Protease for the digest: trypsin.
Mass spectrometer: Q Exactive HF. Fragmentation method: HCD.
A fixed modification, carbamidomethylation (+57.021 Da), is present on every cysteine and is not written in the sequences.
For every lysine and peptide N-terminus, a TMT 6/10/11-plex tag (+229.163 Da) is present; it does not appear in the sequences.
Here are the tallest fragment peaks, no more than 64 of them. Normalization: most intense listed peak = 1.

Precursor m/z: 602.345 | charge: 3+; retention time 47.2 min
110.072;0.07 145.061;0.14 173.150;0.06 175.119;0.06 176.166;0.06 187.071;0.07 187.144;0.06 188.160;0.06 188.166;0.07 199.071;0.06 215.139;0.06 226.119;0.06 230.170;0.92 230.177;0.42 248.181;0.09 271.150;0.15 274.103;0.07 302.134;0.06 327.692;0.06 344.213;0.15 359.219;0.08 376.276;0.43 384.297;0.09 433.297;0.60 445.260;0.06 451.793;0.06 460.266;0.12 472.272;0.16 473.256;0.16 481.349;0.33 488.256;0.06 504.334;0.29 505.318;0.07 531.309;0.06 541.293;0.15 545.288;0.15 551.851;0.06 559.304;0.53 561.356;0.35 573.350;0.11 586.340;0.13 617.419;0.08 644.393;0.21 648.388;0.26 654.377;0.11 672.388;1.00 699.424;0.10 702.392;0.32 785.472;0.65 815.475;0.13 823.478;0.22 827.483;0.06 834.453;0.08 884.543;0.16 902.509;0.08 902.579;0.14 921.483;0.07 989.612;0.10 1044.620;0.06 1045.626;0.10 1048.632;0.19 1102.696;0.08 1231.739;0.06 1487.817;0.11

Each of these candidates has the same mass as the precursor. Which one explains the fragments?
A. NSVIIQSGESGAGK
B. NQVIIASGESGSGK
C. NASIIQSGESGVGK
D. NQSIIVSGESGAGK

Chosen: D (NQSIIVSGESGAGK).

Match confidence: confident, 99%
Matched peaks: 145.061 [SG internal]; 187.071 [GE internal]; 230.170 [cleaved tag]; 274.103 [SGE internal]; 344.213 [b1]; 376.276 [y1]; 433.297 [y2]; 472.272 [b2]; 504.334 [y3]; 531.309 [a3]; 541.293 [b3-H2O]; 559.304 [b3]; 561.356 [y4]; 644.393 [a4]; 648.388 [y5]; 654.377 [b4-H2O]; 672.388 [b4]; 785.472 [b5]; 834.453 [y7]; 884.543 [b6]; 921.483 [y8]